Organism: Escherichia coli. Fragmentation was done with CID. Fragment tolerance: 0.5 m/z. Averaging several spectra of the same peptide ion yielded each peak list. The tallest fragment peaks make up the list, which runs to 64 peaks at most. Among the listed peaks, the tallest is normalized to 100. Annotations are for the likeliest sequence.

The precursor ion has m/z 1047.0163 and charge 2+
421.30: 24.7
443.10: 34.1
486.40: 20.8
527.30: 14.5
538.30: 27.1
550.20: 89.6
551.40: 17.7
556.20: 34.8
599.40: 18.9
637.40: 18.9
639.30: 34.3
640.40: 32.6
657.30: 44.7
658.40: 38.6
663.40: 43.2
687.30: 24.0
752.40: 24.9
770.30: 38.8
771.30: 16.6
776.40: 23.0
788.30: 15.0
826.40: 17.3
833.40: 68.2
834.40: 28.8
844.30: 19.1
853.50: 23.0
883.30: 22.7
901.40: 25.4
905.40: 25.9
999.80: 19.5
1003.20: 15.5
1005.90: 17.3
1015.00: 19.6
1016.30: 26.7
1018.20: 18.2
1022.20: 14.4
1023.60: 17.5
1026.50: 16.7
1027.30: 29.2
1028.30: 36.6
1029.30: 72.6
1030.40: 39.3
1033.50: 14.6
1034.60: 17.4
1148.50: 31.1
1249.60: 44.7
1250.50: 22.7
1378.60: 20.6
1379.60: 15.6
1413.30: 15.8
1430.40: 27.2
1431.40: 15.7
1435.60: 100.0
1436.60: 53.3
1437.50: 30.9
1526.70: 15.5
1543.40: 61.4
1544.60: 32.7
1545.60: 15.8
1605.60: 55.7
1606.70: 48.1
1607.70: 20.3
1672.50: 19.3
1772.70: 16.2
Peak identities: 421.30: y3 +VM[+15.9949]R | 550.20: y4 +E | 663.40: y5 +I | 776.40: y6 +I | 905.40: y7 +E | 1034.60: y8 +E | 1148.50: y9 +N | 1249.60: y10 +T | 1378.60: y11 +E | 1435.60: y12 +G | 1605.60: y14 +GL | 844.30: b9 | 1430.40: b14 | 527.30: b6-H2O | 826.40: b9-H2O | 1526.70: b15-NH3 | 687.30: a8 | 1250.50: y10 isotope | 1379.60: y11 isotope | 1431.40: b14 isotope | 1436.60: y12 isotope | 1606.70: y14 isotope
Sequences that fit:
  SGLMVGLGETNEEIIEVM[+15.9949]R (99%)
Bond coverage: 11 of 18
Protein's organism: Escherichia coli
Residues whose order the peaks leave open: S1-V5, G6-L7, V17-R19